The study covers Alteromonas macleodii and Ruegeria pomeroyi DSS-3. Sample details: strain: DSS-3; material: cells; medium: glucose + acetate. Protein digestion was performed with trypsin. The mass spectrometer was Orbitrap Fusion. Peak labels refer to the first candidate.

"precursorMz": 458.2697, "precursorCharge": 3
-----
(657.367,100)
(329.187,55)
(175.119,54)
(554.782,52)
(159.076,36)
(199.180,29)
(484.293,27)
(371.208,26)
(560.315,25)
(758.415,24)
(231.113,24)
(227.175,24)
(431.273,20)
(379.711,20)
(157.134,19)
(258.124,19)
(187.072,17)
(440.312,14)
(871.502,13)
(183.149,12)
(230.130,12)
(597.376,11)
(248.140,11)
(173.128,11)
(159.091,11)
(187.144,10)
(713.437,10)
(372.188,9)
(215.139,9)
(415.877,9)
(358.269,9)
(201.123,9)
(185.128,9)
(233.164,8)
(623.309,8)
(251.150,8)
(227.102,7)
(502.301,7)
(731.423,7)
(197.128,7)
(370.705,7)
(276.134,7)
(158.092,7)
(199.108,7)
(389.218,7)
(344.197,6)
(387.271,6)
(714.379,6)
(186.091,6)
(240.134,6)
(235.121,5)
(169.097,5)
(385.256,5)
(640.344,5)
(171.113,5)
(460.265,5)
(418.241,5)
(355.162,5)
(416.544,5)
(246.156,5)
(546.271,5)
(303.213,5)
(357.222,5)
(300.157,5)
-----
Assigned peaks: 175.119 y1, 303.213 y2, 431.273 y3, 560.315 y4, 657.367 y5, 329.187 y5^2, 758.415 y6, 379.711 y6^2, 871.502 y7, 276.134 b2, 389.218 b3, 502.301 b4, 158.092 y1-NH3, 640.344 y5-NH3, 370.705 y6-H2O^2, 258.124 b2-H2O, 371.208 b3-H2O, 372.188 b3-NH3, 484.293 b4-H2O, 597.376 b5-H2O, 248.140 a2, 171.113 internal-TP-CO, 187.144 internal-LT-CO, 197.128 internal-LT-H2O, 199.108 internal-TP, 199.180 internal-IL-CO, 215.139 internal-LT, 227.102 internal-PE, 227.175 internal-IL, 355.162 internal-PEQ
Sequences that fit: {"QFILLTPEQKR": 0.99}
PTMs: none
Chemical formula: C63H105N17O17
Theoretical neutral mass: 1371.7874 Da
Bonds covered: 9 of 10
Residues whose order the peaks leave open: Q1-F2